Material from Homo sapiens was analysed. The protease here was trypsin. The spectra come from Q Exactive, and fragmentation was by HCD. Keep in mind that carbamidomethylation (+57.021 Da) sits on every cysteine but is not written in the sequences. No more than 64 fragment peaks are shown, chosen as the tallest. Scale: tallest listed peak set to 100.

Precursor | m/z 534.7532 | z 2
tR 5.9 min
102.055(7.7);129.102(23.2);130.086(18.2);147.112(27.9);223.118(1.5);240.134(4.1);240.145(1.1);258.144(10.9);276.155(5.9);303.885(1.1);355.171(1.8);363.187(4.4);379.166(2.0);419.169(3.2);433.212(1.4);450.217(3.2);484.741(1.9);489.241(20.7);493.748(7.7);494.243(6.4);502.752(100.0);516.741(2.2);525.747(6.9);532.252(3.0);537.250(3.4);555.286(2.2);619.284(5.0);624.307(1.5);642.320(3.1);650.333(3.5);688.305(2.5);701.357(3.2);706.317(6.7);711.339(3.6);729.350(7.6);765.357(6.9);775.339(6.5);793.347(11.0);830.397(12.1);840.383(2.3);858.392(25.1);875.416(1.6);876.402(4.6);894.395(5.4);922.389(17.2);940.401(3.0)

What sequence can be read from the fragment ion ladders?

Converting the precursor at m/z 534.7532 (2+) to neutral mass gives 1067.492 Da.

y series, read from the C-terminus, beginning at water plus a proton (19.018):
y1 147.112: +128.094 = K
y2 276.155: +129.043 = E
y3 363.187: +87.032 = S
y4 450.217: +87.030 = S
y5 537.250: +87.033 = S
y6 650.333: +113.083 = L/I
y7 765.357: +115.024 = D
Gap from the last y ion to MH+: 303.14 = a gap, perhaps M(+15.99) + R

From a start of one proton (1.007), the b ions read from the N-terminal end:
b(n) 419.169: +418.162 = a gap of unknown composition
b(n) 532.252: +113.083 = L/I
b(n) 619.284: +87.032 = S
b(n) 706.317: +87.033 = S
b(n) 793.347: +87.030 = S
b(n) 922.389: +129.042 = E
Subtracting water and the last b ion from MH+: 128.10 = K

Putting the steps together: {303.14}DLSSSEK. This is not a full sequence. L stands for leucine or isoleucine, which have the same mass.

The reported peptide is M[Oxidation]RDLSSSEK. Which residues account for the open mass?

Gap 303.14 -> M[Oxidation]R (303.137)
Its calculated mass is 1067.492 Da, and the precursor gives 1067.492.

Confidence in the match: 99%
Ions assigned: 102.055 -> imm. E | 129.102 -> y1-H2O | 130.086 -> y1-NH3 | 147.112 -> y1 | 240.145 -> b2-CH4SO | 258.144 -> y2-H2O | 276.155 -> y2 | 355.171 -> b3-CH4SO | 363.187 -> y3 | 419.169 -> b3 | 450.217 -> y4 | 502.752 -> prec-CH4SO^2 | 525.747 -> prec-H2O^2 | 532.252 -> b4 | 537.250 -> y5 | 555.286 -> b5-CH4SO | 619.284 -> b5 | 642.320 -> b6-CH4SO | 650.333 -> y6 | 688.305 -> b6-H2O | 706.317 -> b6 | 729.350 -> b7-CH4SO | 765.357 -> y7 | 775.339 -> b7-H2O | 793.347 -> b7 | 858.392 -> b8-CH4SO | 894.395 -> a8 | 922.389 -> b8